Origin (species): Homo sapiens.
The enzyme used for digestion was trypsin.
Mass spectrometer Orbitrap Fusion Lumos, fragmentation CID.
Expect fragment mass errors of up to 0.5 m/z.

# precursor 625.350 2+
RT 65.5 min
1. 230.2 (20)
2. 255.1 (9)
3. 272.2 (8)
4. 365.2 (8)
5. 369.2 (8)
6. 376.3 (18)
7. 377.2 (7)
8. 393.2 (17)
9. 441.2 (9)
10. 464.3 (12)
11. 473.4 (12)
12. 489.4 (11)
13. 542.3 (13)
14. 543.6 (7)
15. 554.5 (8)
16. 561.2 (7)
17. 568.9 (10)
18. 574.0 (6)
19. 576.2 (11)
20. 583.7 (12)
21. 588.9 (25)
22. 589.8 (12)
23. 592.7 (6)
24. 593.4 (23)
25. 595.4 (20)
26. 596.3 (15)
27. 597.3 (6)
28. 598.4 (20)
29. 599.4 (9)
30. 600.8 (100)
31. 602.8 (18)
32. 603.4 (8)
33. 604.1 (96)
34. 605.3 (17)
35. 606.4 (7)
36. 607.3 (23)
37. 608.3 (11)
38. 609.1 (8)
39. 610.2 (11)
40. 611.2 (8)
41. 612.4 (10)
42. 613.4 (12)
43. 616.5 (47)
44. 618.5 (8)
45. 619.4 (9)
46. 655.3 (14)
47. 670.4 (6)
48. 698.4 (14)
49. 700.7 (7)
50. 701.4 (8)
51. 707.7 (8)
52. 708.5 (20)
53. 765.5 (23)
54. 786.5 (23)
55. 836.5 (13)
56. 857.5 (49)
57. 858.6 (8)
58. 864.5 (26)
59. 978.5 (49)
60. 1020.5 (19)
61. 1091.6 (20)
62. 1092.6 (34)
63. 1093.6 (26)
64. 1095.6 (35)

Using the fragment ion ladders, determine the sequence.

Taking the precursor at m/z 625.350 with its charge of 2+, we get a neutral mass of 1248.685 Da.

In the y series, reading runs from the C-terminus and begins at water plus a proton (19.018):
y2 272.2: +253.2 = a gap that fits P + R (order open)
y 542.3: +270.1 = a gap that fits N + R (order open)
y 655.3: +113.0 = L/I
y 786.5: +131.2 = M
y 857.5: +71.0 = A
Gap between the last y ion and the whole peptide (MH+): 392.2 = Y with the terminal +229.16

b-ion ladder, read starting at the N-terminus, from a single proton (1.007):
b1 393.2: +392.2 = Y with the terminal +229.16
b2 464.3: +71.1 = A
b3 595.4: +131.1 = M
b4 708.5: +113.1 = L/I
b5 765.5: +57.0 = G
b6 864.5: +99.0 = V
b7 978.5: +114.0 = N
From the final b ion to the whole peptide (MH+ minus water): 253.2 = a gap that fits P + R (order open)

So far the sequence reads [TMT6plex]-YAMLGVN(253.2 Da), with masses in place of the unread parts. Read L as L or I.

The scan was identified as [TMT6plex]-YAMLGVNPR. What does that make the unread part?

The gap of 253.2 is PR, calculated 253.154.
Peptide mass: 1248.685 Da (calculated).

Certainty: 99%
Marked peaks: 272.2 = y2+ | 542.3 = y5+ | 655.3 = y6+ | 786.5 = y7+ | 857.5 = y8+ | 393.2 = b1+ | 464.3 = b2+ | 595.4 = b3+ | 708.5 = b4+ | 765.5 = b5+ | 864.5 = b6+ | 978.5 = b7+ | 369.2 = y3-NH3+ | 365.2 = a1+ | 836.5 = a6+ | 616.5 = precursor-H2O++ | 858.6 = y8+ iso1